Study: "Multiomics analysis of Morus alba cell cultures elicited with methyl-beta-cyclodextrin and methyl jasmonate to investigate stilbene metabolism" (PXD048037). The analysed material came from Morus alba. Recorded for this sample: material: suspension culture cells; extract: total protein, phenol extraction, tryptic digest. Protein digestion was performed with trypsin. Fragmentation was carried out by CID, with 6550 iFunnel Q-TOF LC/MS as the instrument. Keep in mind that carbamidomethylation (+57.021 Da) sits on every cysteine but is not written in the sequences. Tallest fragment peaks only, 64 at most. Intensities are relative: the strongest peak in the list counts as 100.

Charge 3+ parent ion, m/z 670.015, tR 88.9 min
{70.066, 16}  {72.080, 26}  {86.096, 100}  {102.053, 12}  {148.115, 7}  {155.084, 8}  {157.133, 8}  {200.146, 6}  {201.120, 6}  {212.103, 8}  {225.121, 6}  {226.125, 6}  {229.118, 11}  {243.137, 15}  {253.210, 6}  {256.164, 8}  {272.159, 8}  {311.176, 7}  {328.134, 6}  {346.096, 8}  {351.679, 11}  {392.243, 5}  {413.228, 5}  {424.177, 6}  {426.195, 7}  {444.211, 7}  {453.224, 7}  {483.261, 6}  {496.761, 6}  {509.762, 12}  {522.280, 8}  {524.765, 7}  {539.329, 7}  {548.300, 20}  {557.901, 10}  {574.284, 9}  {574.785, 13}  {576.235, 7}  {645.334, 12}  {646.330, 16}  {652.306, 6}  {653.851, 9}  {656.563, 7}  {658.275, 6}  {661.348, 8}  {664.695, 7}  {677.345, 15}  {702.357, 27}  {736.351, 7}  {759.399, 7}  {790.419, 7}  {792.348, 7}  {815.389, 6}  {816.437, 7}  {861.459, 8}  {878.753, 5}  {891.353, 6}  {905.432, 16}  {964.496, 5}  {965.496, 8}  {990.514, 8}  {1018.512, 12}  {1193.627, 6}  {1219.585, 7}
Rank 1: GGPVDPQ(+0.98)TLVVELGPMEIR
Estimated confidence: speculative
Annotated peaks:
70.066	immonium P
72.080	immonium V
86.096	immonium L/I
212.103	b3
311.176	b4
351.679	y6++
426.195	b5
522.280	y9++
645.334	y5
652.306	b7
702.357	y6
965.496	b10
1193.627	b12